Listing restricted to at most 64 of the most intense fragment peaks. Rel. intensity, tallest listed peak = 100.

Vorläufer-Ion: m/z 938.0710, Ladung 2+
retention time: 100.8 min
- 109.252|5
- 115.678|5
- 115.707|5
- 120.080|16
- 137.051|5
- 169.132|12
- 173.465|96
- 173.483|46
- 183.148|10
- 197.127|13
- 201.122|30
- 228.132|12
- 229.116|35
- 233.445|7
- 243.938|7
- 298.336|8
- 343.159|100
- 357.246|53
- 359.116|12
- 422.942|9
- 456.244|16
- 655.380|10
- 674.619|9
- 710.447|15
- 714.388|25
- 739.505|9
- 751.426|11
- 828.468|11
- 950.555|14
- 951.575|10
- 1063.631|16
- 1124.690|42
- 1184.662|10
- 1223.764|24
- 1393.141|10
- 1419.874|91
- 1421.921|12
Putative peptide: DLNLPVVGSQIVGLIPLK
Conf.: 90%
PTMs: none; Theoretical neutral mass: 1874.1241 Da; Precursor error: +1.8 ppm; Explained intensity: 56%; Bonds covered: 7 of 17; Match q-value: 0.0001; Neutral mass: 1874.127 Da; Order taken from the database: D1-L2, P5-V6, G8-I11, V12-I15, P16-K18
Interpreted peaks: 343.159: b3, 1419.874: y14, 357.246: y3, 1124.690: y11, 229.116: b2, 201.122: a2, 1223.764: y12, 456.244: b4, 710.447: y14++, 197.127: internal-PV, 228.132: internal-LN, 169.132: internal-PV-CO, 751.426: b7, 739.505: y7

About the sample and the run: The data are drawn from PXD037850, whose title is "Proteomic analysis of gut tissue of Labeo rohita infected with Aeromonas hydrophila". The analysed material came from Labeo rohita. Sample details: material: intestine tissue; treatment: vehicle (PBS injection); time: 48 hours post infection. Enzyme: trypsin. Data were collected with HCD fragmentation on Orbitrap Fusion.